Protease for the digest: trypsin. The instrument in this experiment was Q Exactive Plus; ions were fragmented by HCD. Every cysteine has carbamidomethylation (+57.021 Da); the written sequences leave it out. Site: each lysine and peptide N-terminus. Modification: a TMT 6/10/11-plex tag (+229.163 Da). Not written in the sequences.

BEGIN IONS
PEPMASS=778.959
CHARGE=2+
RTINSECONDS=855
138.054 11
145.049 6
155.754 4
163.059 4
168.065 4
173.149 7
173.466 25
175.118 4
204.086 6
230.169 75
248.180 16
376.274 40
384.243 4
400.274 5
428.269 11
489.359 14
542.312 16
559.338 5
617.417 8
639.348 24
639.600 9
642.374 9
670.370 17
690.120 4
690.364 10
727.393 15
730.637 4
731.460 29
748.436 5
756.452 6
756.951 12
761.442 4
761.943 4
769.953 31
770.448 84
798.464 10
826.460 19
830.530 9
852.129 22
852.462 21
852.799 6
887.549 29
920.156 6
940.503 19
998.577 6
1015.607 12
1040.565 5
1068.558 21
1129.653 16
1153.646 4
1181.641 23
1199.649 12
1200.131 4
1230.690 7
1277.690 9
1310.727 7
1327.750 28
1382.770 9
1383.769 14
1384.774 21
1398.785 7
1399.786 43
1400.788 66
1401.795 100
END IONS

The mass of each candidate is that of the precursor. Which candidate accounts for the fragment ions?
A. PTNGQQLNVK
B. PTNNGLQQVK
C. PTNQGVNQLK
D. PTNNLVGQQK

C, which is PTNQGVNQLK.

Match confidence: 99%
Labelled peaks:
cleaved tag 230.17
y1 376.27
a2 400.27
b2 428.27
y2 489.36
b3 542.31
y3 617.42
a4 642.37
b4 670.37
b5 727.39
y4 731.46
parent-H2O(2+) 769.95
parent-NH3(2+) 770.45
a6 798.46
b6 826.46
y5 830.53
y6 887.55
b7 940.50
y7-NH3 998.58
y7 1015.61
a8 1040.57
b8 1068.56
y8 1129.65
a9 1153.65
b9 1181.64
y9 1230.69